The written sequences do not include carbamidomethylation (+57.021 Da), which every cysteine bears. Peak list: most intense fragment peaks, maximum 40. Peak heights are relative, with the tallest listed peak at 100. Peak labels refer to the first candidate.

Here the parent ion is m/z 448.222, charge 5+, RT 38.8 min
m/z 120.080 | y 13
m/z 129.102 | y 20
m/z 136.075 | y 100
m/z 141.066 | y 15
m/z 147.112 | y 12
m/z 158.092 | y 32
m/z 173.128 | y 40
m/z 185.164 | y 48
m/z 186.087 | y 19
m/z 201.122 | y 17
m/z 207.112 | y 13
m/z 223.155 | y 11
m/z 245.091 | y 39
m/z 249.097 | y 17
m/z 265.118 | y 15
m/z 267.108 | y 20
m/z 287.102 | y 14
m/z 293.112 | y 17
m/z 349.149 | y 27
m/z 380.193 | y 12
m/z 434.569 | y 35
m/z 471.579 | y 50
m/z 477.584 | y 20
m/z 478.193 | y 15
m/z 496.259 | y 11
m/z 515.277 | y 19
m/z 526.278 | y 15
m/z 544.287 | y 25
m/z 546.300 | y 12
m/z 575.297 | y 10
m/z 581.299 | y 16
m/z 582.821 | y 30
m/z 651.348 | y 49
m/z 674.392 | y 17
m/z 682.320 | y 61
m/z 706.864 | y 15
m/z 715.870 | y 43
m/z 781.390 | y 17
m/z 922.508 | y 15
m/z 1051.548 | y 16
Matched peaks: {"y1 +K": 147.112, "y4 +REN": 546.300, "y5 +K": 674.392, "y7 +TF": 922.508, "y8 +E": 1051.548, "y8^2": 526.278, "y9^2 +L": 582.821, "y10^2 +H": 651.348, "y10^3": 434.569, "y11^2 +E": 715.870, "y11^3": 477.584, "y12^3 +L": 515.277, "y13^3 +S": 544.287, "b2 +NA": 186.087, "b3 +Y": 349.149, "b4 +E": 478.193, "y1-H2O": 129.102, "y11-H2O^2": 706.864, "a2": 158.092, "int(SL-CO)": 173.128, "int(SL)": 201.122, "int(EH-H2O)": 249.097, "int(YE-CO)": 265.118, "int(EH)": 267.108, "int(YE)": 293.112, "int(LEH)": 380.193, "F immonium": 120.080, "Y immonium": 136.075}
Best candidate: NAYEESLEHLETFKRENK
Estimated confidence: 0.99
Mods: none
Elemental formula: C97H149N27O34
Monoisotopic mass: 2236.0760 Da
Explained intensity: 69%
Backbone bonds with an ion: 13 of 17
Observed mass: 2236.074 Da

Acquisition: The sample analysed here came from Homo sapiens. Sample conditions: clinical group: histologically normal; time: fetal; material: heart; extract: basic reversed-phase peptide fractionation; method: basic reversed-phase fractionation, LTQ Orbitrap Elite; fraction: 25. Protein digestion was performed with trypsin. Ion dissociation was performed by HCD.